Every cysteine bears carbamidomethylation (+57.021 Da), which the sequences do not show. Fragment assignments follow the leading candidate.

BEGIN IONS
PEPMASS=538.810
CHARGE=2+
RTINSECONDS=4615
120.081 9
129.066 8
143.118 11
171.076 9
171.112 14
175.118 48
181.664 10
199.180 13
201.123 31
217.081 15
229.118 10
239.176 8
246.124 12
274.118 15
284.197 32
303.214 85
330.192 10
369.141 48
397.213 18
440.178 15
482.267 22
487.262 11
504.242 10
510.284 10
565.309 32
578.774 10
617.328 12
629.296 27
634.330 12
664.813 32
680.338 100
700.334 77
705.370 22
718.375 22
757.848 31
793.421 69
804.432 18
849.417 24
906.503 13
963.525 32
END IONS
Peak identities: {"y1 +R": 175.118, "y2 +K": 303.214, "y4 +FD": 565.309, "y5 +D": 680.338, "y6 +I": 793.421, "y6(2+)": 397.213, "y7 +L": 906.503, "y8 +G": 963.525, "y8(2+)": 482.267, "b2 +LG": 171.112, "b3 +L": 284.197, "a2": 143.118, "Imm-F": 120.081}
Interpretation: LGLIDFDKR
Estimated probability: 99%
Formula: C49H81N13O14 | Explained intensity: 48% | Backbone bonds with an ion: 7 of 8 | From protein: Large ribosomal subunit protein bL32 (rpmF, P9WH99) | Residues: 49-57 | Taxon: Mycobacterium tuberculosis | Precursor neutral mass: 1075.605 Da | Residues whose order the peaks leave open: F6-D7
Another precursor seems to contribute: DLMTLDVDR [z=2] - b2 229.118, y4 504.242, y5 617.328, y6 718.375, y7 849.417

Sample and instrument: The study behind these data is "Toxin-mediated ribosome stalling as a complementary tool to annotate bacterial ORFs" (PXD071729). Sample origin: Mycobacterium tuberculosis H37Rv. Protease used: trypsin. Acquisition was done on Orbitrap Eclipse.